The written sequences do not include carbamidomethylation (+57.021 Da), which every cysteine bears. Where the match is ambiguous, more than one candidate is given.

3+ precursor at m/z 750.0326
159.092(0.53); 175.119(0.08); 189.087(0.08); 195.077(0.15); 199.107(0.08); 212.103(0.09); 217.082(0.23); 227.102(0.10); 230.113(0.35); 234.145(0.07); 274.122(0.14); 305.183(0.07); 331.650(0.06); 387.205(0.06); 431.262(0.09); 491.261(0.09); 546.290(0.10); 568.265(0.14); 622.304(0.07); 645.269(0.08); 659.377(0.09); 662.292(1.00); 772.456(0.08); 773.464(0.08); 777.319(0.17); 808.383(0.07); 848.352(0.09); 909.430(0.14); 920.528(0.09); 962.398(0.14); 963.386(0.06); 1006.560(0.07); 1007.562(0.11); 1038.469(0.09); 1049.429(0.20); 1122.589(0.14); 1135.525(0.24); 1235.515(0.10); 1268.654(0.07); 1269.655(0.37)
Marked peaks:
y1+ +R	175.119
y5+	662.292
y5++	331.650
y6+ +D	777.319
y7+ +A	848.352
y8+ +N	962.398
y9+ +S	1049.429
y10+ +W	1235.515
b2+ +LC	274.122
b3+ +L	387.205
y5-NH3+	645.269
b10-NH3+	1269.655
PT internal	199.107
QT-H2O internal	212.103
QT internal	230.113
immonium W	159.092
Peptide matches:
1. LCLK[Carbamyl]QTLLWSNADPTCER [good]
Formula: C95H154N28O31S2; Calculated monoisotopic mass: 2247.0776 Da; Bond coverage: 9 of 17; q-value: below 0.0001; Measured neutral mass: 2247.076 Da; Order taken from the database: L1-C2, K4-L8, P14-E17

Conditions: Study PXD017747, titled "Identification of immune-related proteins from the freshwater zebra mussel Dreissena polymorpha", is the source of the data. The sample material stems from Dreissena polymorpha. The protein sample was treated with trypsin for digestion. Recorded on Q Exactive HF.